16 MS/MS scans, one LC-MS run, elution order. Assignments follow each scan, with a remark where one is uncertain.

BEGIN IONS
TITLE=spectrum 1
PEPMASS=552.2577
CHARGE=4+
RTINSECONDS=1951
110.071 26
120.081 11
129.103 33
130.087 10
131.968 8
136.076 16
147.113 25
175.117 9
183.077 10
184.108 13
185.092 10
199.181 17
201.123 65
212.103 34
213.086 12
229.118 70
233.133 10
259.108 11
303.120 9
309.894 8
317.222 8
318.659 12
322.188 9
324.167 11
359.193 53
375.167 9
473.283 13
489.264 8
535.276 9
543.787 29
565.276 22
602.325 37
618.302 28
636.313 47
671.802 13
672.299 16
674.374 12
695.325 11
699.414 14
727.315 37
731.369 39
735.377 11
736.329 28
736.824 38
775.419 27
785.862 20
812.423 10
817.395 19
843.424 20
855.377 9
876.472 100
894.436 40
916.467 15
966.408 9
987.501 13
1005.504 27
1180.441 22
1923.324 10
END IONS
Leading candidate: VHSPSGAVEEC[Carbamidomethyl]HVSELEPDK, probability 0.90
Assignments:
110.071,imm. H
129.103,y1-18
130.087,y1-17
147.113,y1
318.659,b7^2
324.167,b3
359.193,y3
565.276,b6
618.302,b7-18
636.313,b7
671.802,y11^2
672.299,y11^2 iso1
695.325,b13^2
727.315,y12-18^2
735.377,b8
736.329,y12^2
736.824,y12^2 iso1
785.862,y13^2
817.395,y7
916.467,y8

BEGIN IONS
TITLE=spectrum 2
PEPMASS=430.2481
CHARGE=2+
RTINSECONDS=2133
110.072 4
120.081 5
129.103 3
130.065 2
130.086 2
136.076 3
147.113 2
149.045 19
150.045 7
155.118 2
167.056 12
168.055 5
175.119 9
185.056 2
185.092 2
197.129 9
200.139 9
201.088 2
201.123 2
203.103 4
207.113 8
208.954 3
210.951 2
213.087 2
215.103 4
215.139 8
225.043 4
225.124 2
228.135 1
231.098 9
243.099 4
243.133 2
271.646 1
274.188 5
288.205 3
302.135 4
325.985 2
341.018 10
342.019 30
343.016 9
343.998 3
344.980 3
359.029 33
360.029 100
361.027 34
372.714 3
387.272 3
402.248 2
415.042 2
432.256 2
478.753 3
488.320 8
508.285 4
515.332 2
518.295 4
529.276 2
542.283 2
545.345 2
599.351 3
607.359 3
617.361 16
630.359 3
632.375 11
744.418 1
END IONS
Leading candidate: ELETIVR, probability 0.90
Assignments:
175.119,y1
215.139,a2
225.124,b2-18
243.133,b2
274.188,y2
387.272,y3
488.320,y4
599.351,y5-18
617.361,y5

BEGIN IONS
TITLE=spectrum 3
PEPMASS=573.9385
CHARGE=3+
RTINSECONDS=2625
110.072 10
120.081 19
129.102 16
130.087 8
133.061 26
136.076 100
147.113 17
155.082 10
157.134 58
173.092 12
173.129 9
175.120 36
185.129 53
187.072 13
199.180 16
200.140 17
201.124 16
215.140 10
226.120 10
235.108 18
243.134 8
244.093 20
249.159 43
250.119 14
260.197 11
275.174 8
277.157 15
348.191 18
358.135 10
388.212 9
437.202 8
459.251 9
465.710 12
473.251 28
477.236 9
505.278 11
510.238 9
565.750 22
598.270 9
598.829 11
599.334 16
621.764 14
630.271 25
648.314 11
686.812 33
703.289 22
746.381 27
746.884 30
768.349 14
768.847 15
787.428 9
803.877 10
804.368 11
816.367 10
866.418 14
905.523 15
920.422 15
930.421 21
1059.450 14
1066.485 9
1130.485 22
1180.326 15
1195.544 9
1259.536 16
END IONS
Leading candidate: IAYLEAENLEM[Oxidation]HDR, probability 0.99
Assignments:
110.072,imm. H
136.076,imm. Y
157.134,a2
175.120,y1
185.129,b2
215.140,int(LE-28)
235.108,int(AY)
243.134,int(LE)
244.093,int(EN)
249.159,int(YL-28)
277.157,int(YL)
348.191,b3
465.710,y7^2
477.236,int(AYLE)
565.750,y9^2
598.270,y10-64^2
621.764,y10-17^2
630.271,y10^2
686.812,y11^2
703.289,y5
768.349,y12^2
768.847,y12^2 iso1
803.877,y13^2
816.367,y6
866.418,y7-64
930.421,y7
1059.450,y8
1130.485,y9
1195.544,y10-64
1259.536,y10

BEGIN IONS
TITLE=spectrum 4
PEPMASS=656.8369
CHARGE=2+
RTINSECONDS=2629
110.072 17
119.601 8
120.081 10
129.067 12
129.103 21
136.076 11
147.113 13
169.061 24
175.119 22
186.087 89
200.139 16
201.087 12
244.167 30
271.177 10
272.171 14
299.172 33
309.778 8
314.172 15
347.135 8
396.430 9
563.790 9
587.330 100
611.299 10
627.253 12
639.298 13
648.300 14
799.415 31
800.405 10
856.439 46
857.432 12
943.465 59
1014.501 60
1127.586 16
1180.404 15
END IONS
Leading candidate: GQLASGPDPAFPR, probability 0.99
Assignments:
120.081,imm. F
169.061,b2-17
175.119,y1
186.087,b2
271.177,a3
272.171,y2
299.172,b3
587.330,y5
799.415,y7
856.439,y8
943.465,y9
1014.501,y10
1127.586,y11

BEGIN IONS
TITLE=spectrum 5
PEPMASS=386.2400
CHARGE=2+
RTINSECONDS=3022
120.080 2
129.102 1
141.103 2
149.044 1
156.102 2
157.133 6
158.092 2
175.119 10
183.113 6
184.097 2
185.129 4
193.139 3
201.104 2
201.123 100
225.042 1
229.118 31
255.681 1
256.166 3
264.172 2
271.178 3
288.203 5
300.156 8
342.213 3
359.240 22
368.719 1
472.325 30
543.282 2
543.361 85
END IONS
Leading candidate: DLALAIR, probability 0.80
Assignments:
157.133,int(LA-28)
158.092,y1-17
175.119,y1
185.129,int(LA)
201.123,a2
229.118,b2
256.166,int(ALA)
271.178,y2-17
288.203,y2
300.156,b3
342.213,y3-17
359.240,y3
472.325,y4
543.361,y5

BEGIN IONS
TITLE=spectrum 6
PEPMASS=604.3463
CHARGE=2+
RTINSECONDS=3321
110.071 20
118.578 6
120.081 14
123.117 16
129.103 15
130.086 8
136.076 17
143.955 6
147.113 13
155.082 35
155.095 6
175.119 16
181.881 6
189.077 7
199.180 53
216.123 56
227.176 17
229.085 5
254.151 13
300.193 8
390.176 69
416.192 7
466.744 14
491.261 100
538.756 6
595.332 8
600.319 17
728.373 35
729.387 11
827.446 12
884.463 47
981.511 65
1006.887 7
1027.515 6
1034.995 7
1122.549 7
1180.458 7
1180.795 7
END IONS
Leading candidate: LLPGVQYVYR, probability 0.99
Assignments:
136.076,imm. Y
155.082,int(PG)
175.119,y1
199.180,a2
227.176,b2
254.151,int(PGV)
491.261,y8^2
600.319,y4
728.373,y5
827.446,y6
884.463,y7
981.511,y8

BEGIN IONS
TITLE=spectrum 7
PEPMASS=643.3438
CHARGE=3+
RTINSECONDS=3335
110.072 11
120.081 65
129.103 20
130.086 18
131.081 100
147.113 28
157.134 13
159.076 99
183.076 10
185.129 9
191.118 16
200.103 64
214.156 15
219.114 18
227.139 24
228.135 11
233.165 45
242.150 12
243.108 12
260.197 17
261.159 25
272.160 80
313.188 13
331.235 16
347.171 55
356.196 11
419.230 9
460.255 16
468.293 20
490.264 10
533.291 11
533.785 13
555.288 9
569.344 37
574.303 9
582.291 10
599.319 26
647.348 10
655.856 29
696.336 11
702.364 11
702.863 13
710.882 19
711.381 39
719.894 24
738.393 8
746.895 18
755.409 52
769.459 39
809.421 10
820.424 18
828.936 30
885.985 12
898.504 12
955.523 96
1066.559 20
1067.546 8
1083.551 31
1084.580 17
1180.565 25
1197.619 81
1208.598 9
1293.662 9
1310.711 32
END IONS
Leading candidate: [Gln->pyro-Glu]-QAIMKLNGHQLENHALK, probability 0.90
Assignments:
110.072,imm. H
129.103,y1-18
130.086,y1-17
147.113,y1
183.076,b2
260.197,y2
331.235,y3
356.196,y6^2
468.293,y4
555.288,b5
711.381,y6

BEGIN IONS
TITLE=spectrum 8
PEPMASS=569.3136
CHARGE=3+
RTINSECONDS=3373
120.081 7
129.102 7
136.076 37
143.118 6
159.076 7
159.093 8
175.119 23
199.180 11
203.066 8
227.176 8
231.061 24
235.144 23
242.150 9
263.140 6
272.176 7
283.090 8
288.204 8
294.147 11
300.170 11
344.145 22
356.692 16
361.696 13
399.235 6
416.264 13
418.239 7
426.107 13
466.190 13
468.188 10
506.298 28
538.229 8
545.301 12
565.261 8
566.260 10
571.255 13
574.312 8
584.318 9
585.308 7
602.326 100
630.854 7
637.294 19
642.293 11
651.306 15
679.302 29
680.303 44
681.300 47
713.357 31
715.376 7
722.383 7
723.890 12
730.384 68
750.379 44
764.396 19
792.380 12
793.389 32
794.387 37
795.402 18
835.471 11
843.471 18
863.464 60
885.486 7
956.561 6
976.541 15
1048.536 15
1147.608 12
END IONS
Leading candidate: VGDDHLLLLQGEQLR, probability 0.99
Assignments:
129.102,a2
175.119,y1
199.180,int(LL-28)
203.066,int(DD-28)
227.176,int(LL)
231.061,int(DD)
242.150,int(LQ)
288.204,y2
356.692,y6-18^2
399.235,y3-17
416.264,y3
545.301,y4
584.318,y5-18
585.308,y5-17
602.326,y5
637.294,b6
713.357,y6-17
722.383,a7
730.384,y6
750.379,b7
835.471,a8
843.471,y7
863.464,b8
956.561,y8
976.541,b9

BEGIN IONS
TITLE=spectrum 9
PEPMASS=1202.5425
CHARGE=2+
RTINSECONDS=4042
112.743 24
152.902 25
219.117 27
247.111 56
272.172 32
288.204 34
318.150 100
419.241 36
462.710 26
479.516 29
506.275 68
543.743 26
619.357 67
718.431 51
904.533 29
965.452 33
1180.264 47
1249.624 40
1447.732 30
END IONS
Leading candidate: M[Oxidation]VAWSSSENM[Oxidation]SEESVVLSFPR, probability 0.90
Assignments:
219.117,a2
247.111,b2
272.172,y2
318.150,b3
419.241,y3
506.275,y4
619.357,y5
718.431,y6
904.533,y8
1249.624,y11

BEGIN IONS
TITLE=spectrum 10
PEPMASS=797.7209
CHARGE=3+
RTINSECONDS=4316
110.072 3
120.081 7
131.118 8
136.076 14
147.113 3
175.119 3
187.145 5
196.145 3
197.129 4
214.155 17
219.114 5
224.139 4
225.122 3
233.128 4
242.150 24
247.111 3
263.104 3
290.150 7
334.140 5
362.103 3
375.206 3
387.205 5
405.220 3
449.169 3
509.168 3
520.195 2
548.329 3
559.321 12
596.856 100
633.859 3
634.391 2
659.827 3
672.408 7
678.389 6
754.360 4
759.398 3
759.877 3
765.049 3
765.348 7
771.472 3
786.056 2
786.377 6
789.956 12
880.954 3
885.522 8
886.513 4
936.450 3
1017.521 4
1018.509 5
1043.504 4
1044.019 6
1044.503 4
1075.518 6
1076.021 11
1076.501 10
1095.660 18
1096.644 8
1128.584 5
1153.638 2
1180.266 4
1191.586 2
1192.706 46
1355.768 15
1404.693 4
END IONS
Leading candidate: LQDM[Oxidation]QEIISHYEEELTQLR, probability 0.90
Assignments:
110.072,imm. H
136.076,imm. Y
175.119,y1
214.155,a2
224.139,b2-18
225.122,b2-17
242.150,b2
759.398,y12^2
1017.521,y8
1075.518,y17^2
1076.021,y17^2 iso1
1404.693,y11

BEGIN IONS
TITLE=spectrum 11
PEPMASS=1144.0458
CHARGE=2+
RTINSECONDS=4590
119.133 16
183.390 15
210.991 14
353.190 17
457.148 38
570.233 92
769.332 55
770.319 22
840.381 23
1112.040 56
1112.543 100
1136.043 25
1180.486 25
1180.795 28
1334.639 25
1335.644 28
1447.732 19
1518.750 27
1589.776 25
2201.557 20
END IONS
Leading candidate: [Gln->pyro-Glu]-QC[Carbamidomethyl]ANLQAAIADAEQRGEM[Oxidation]ALK, probability 0.90
Assignments:
457.148,b4
570.233,b5
769.332,b7
840.381,b8
1112.040,precursor-64^2
1112.543,precursor-64^2 iso1
1334.639,y12
1335.644,y12 iso1
1447.732,y13
1518.750,y14
1589.776,y15

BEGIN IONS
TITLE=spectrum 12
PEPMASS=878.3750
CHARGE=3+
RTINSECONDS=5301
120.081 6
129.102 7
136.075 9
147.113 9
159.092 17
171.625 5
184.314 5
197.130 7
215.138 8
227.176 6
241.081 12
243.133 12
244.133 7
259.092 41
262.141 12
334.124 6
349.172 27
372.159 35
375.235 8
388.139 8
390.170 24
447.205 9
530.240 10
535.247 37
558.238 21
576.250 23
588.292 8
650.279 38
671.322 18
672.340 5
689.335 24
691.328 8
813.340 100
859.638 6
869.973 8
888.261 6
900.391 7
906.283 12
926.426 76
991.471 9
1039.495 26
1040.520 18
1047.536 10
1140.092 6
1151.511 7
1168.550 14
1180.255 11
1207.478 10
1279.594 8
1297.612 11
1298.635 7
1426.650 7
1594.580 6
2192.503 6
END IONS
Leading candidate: EIM[Oxidation]WINDC[Carbamidomethyl]EEEELLYDWSDK, probability 0.99
Assignments:
129.102,y1-18
136.075,imm. Y
147.113,y1
159.092,imm. W
215.138,a2
227.176,int(LL)
241.081,int(EE-18)
243.133,b2
244.133,y2-18
259.092,int(EE)
262.141,y2
334.124,int(M[Oxidation]W)
349.172,y3
372.159,b3-18
388.139,int(EEE)
390.170,b3
447.205,int(IM[Oxidation]W)
535.247,y4
558.238,b4-18
576.250,b4
650.279,y5
671.322,b5-18
689.335,b5
813.340,y6
900.391,b7-18
926.426,y7
1039.495,y8
1151.511,y9-17
1168.550,y9
1207.478,b9
1279.594,y10-18
1297.612,y10
1426.650,y11
1594.580,b12

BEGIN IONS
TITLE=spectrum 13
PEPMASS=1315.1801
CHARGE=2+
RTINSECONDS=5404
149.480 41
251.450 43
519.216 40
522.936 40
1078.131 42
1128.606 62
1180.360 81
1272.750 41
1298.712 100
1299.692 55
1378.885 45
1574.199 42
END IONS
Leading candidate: SM[Oxidation]GGAVSAAELLEVGILDEQAVQGLR, probability 0.60
Assignments:
519.216,b6
1128.606,y10
1298.712,y12

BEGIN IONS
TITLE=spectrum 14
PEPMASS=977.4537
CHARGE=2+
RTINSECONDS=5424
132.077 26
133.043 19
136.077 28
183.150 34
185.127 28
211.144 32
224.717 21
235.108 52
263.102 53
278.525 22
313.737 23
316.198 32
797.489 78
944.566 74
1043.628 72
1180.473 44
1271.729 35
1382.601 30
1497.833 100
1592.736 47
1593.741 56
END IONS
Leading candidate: DFVPLYQDFENFYTR, probability 0.60
Assignments:
136.077,imm. Y
235.108,a2
263.102,b2
1382.601,y10
1592.736,y12
1593.741,y12 iso1

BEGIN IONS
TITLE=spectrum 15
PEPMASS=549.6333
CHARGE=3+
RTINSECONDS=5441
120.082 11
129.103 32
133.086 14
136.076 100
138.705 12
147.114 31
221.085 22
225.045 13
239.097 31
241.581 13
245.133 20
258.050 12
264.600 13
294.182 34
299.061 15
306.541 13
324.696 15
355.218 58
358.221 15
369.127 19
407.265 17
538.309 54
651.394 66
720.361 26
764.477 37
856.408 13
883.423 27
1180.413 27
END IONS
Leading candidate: KVDFTEYLLMIFK, probability 0.99
Assignments:
120.082,imm. F
129.103,y1-18
136.076,imm. Y
147.114,y1
245.133,int(LM)
294.182,y2
407.265,y3
538.309,y4
651.394,y5
720.361,b6
764.477,y6
883.423,b7

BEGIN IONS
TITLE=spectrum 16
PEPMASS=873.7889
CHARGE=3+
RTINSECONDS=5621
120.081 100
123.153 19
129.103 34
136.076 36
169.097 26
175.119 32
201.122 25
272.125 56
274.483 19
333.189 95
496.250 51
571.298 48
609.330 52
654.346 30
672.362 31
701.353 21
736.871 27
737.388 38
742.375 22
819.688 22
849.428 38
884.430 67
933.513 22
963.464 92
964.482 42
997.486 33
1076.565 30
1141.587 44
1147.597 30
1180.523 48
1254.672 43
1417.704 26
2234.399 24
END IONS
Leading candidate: EGTLGLTPAVSDLFAAINASC[Carbamidomethyl]VVWK, probability 0.90
Assignments:
120.081,imm. F
129.103,y1-18
169.097,int(PA)
333.189,y2
571.298,b6
654.346,b7-18
672.362,b7
849.428,y7
963.464,y8
1076.565,y9
1141.587,b12
1147.597,y10
1254.672,b13

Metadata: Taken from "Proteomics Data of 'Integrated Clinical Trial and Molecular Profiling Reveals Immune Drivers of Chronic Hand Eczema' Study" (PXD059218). Sample species: Homo sapiens. This study profiled chronic hand eczema patients and ran a placebo-controlled trial of dupilumab over 16 weeks. Shotgun proteomics was done on lesional skin biopsies at baseline and week 16, and on serum from patients and healthy donors. Enzymatic digestion was performed using trypsin. Recorded with HCD fragmentation (instrument: Orbitrap Exploris 480).